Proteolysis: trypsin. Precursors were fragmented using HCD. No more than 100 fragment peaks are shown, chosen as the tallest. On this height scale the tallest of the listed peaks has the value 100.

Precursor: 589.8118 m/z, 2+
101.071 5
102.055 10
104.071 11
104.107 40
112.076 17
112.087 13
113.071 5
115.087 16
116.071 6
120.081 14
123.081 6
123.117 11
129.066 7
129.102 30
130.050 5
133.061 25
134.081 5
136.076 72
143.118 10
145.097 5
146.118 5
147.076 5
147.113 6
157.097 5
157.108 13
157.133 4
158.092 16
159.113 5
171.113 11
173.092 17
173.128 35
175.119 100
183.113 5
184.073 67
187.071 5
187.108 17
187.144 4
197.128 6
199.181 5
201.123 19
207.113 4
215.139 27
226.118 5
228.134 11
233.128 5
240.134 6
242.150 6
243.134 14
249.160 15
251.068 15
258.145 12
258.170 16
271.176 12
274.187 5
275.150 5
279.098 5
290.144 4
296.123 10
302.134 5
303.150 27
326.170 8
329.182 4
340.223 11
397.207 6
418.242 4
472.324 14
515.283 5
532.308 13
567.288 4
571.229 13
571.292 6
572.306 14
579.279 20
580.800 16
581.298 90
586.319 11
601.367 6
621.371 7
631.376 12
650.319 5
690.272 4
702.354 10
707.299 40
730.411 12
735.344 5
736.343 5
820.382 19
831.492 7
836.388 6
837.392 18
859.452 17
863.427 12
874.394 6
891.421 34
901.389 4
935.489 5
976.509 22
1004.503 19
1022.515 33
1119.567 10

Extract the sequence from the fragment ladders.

The precursor's neutral mass is 1177.609 Da, given m/z 589.8118 and charge 2+.

The y series is read from the C-terminus and starts from water plus a proton (19.018):
y1 175.119: +156.101 = R
y? 472.324: +297.205 = residues not identified by this step
y? 601.367: +129.043 = E
y? 730.411: +129.044 = E
y? 859.452: +129.041 = E
y? 1022.515: +163.063 = Y
Step from the final y ion to the whole peptide (MH+): 156.10 = R

From the N-terminus, the b series, with one proton (1.007) as its origin:
b? 707.299: +706.292 = residues not identified by this step
b? 820.382: +113.083 = L/I
b? 891.421: +71.039 = A
b? 1004.503: +113.082 = L/I
Difference between MH+ less water and the last b ion: 156.10 = R

Peptide match RYEEEIALR; calc. mass 1177.609 Da. Note that the steps do not separate L from I.

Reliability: 0.99
Peak assignments: y1+ 175.119, y4+ 472.324, y5+ 601.367, y6+ 730.411, y7+ 859.452, y8+ 1022.515, b5+ 707.299, b6+ 820.382, b7+ 891.421, b8+ 1004.503, y1-H2O+ 157.108, y1-NH3+ 158.092, y2-NH3+ 271.176, b5-NH3+ 690.272, b7-NH3+ 874.394, a7+ 863.427, a8+ 976.509, precursor-H2O++ 580.800, precursor-NH3++ 581.298, immonium E 102.055, immonium R-NH3 112.087, immonium Y 136.076